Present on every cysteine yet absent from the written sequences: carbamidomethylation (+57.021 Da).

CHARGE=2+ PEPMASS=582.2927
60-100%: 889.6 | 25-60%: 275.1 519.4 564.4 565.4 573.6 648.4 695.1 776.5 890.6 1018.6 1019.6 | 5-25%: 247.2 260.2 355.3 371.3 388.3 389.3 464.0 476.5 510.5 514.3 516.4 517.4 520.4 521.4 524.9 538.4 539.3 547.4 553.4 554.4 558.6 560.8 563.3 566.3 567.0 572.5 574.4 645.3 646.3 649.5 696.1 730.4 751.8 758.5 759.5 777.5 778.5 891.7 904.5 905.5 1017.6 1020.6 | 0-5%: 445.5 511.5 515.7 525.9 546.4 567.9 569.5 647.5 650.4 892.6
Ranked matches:
* ME[Methyl]LQEMQLK 0.45
* ME[Methyl]IQEMQLK 0.45
Neutral mass: 1162.571 Da
Peak labels for the first candidate: y2 +LK = 260.2, y4 +MQ = 519.4, y5 +E = 648.4, y6 +Q = 776.5, y7 +L = 889.6, y7 2+ = 445.5, b2 +ME[Methyl] = 275.1, b4 +LQ = 516.4, b5 +E = 645.3, b7 +MQ = 904.5, b8 +L = 1017.6, a2 = 247.2, b3 or y3 = 388.3, prec-H2O 2+ = 573.6, b4 13C = 517.4, y4 13C = 520.4, b5 13C = 646.3, y5 13C = 649.5, y6 13C = 777.5, y7 13C = 890.6, b7 13C = 905.5

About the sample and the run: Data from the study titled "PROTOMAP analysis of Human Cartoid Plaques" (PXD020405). Sampled organism(s): Homo sapiens. For digestion, trypsin was used. MS2 fragmentation method: CID. Expect fragment mass errors of up to 0.5 m/z.